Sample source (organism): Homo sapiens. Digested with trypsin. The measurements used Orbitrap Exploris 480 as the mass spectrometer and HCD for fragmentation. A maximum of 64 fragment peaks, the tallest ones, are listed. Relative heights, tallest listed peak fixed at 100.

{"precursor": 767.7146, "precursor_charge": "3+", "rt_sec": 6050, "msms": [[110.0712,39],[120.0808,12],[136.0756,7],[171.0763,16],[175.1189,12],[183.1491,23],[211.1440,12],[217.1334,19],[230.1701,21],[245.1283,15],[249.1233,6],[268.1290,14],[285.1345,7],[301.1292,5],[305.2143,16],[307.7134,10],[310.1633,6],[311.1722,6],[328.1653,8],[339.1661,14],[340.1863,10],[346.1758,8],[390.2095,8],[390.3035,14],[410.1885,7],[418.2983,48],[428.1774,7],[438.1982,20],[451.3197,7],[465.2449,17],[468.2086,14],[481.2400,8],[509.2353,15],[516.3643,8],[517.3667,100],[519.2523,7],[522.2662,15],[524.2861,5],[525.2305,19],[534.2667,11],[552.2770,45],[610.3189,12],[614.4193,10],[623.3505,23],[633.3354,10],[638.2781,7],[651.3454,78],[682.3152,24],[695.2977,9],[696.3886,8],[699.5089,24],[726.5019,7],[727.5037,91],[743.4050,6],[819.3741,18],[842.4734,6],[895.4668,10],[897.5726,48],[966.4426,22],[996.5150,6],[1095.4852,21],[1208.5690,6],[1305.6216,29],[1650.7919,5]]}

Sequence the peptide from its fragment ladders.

The precursor ion (m/z 767.7146, charge 3+) has a neutral mass of 2300.122 Da.

The y-ion series, read from the C-terminus, with a start of 19.018 (water plus a proton):
y1 175.1189: +156.1011 = R
y3 390.2095: +215.0906 = tentatively N + T, or Q + S, order unknown
y4 519.2523: +129.0428 = E
y5 682.3152: +163.0629 = Y
y6 819.3741: +137.0589 = H
y7 966.4426: +147.0685 = F
y8 1095.4852: +129.0426 = E
y9 1208.5690: +113.0838 = L/I
y10 1305.6216: +97.0526 = P
y 1650.7919: +345.1703 = an unresolved gap
MH+ minus the last y ion: 650.34 = an unresolved gap

b-ion series, N-terminus onward, starting at 1.007 (a proton):
b1 465.2449: +464.2376 = C(+57.02) with the terminal +304.21
b2 552.2770: +87.0321 = S
b3 651.3454: +99.0684 = V
b5 895.4668: +244.1214 = tentatively F + P, or L/I + M, order unknown
b6 996.5150: +101.0482 = T

What the steps support is [TMTpro]-C[Carbamidomethyl]SV[244.1214 Da]TPLEFHYE[215.0906 Da]R; they leave the rest open. L is written for L/I.

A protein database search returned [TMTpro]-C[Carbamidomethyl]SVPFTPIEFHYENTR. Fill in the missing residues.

The gap of 244.1214 is PF, calculated 244.121.
The gap of 215.0906 is NT, calculated 215.091.
Calculated mass 2300.122 Da; observed 2300.122 Da.

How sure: 99%
Annotation: imm H at 110.0712 | imm F at 120.0808 | imm Y at 136.0756 | y(1) at 175.1189 | intact tag at 305.2143 | PFT-H2O internal at 328.1653 | PIE internal at 340.1863 | PFT internal at 346.1758 | y(3) at 390.2095 | y(6)++ at 410.1885 | b(1) at 465.2449 | y(4) at 519.2523 | a(2) at 524.2861 | b(2)-H2O at 534.2667 | b(2) at 552.2770 | a(3) at 623.3505 | b(3)-H2O at 633.3354 | b(3) at 651.3454 | y(5) at 682.3152 | y(6) at 819.3741 | b(5) at 895.4668 | y(7) at 966.4426 | b(6) at 996.5150 | y(8) at 1095.4852 | y(9) at 1208.5690 | y(10) at 1305.6216 | y(13) at 1650.7919